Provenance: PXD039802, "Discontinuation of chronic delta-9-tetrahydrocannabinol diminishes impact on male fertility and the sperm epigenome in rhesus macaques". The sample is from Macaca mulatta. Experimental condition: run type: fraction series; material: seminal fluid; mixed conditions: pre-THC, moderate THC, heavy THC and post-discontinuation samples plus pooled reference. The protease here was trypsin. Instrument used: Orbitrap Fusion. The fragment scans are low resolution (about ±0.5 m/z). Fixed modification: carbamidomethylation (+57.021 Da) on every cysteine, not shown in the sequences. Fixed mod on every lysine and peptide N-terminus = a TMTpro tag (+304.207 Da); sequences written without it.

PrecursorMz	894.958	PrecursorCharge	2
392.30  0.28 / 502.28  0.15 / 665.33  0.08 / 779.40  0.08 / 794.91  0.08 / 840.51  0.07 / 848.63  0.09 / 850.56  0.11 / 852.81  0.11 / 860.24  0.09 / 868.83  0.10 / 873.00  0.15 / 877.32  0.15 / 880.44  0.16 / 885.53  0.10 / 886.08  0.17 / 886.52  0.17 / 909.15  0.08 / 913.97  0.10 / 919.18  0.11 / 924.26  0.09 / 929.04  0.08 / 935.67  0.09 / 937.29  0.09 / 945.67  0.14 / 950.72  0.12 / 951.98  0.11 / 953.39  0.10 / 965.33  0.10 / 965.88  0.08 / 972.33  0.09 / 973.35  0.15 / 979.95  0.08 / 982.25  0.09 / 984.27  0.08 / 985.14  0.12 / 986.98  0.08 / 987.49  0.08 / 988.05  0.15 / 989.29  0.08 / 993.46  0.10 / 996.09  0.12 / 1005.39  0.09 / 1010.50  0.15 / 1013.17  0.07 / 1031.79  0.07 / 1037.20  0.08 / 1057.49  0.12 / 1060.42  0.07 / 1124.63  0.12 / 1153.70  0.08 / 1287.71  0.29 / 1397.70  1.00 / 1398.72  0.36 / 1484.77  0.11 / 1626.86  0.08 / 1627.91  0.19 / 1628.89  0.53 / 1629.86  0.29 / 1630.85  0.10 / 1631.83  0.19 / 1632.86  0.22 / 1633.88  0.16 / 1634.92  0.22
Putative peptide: SPFCLTNYPVMR
Probability correct: 99%
Other possibilities: none
Mods: only the fixed ones
Monoisotopic mass: 1787.9023 Da
Share of listed intensity explained: 33%
Cleavages seen: 7 of 11
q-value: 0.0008
Measured neutral mass: 1787.901 Da
Annotation:
| m/z | ion |
|---|---|
| 392.30 | b1 |
| 502.28 | y4 |
| 665.33 | y5 |
| 779.40 | y6 |
| 880.44 | y7 |
| 886.08 | prec-18^2 |
| 993.46 | y8 |
| 1010.50 | b6 |
| 1124.63 | b7 |
| 1153.70 | y9 |
| 1287.71 | b8 |
| 1397.70 | y11 |
| 1398.72 | y11+i |